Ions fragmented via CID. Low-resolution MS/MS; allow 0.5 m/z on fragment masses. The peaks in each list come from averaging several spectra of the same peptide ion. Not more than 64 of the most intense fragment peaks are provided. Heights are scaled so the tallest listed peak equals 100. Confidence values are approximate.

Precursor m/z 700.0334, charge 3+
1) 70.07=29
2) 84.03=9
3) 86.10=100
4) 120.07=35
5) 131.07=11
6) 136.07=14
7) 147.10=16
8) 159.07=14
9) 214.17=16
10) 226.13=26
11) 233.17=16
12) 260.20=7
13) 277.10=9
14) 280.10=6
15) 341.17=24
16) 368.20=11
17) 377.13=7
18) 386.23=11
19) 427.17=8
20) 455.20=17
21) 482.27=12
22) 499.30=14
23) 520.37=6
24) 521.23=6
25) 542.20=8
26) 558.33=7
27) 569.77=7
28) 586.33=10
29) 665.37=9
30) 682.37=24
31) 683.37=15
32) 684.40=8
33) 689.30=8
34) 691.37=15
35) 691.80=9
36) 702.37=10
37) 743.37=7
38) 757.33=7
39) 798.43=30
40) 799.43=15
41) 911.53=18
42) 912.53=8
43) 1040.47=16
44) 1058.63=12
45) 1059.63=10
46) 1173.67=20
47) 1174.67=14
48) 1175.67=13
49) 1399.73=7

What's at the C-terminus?
Lysine, K.

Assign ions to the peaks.
- y1, 147.10
- y2, 260.20
- y4, 520.37
- y6, 798.43
- y7, 911.53
- y8, 1058.63
- y9, 1173.67
- y12²⁺, 757.33
- b2, 159.07
- b4, 386.23
- b5, 499.30
- b6, 586.33
- b10, 1040.47
- b10²⁺, 521.23
- y5-H2O, 665.37
- b4-H2O, 368.20
- b5-NH3, 482.27
- b7-H2O, 682.37
- a2, 131.07
- a6, 558.33
- P immonium, 70.07
- L/I immonium, 86.10
- F immonium, 120.07
- Y immonium, 136.07
- y6 13C, 799.43
- y7 13C, 912.53
- y8 13C, 1059.63
- y9 13C, 1174.67

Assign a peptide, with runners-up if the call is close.
#1 ASLNLSNPQDFIDYFLIK 99%

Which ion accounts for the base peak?
That's L/I immonium at m/z 86.10, in other words the immonium ion of leucine or isoleucine.

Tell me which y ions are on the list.
y1, y2, y4, y6, y7, y8, y9 and y12.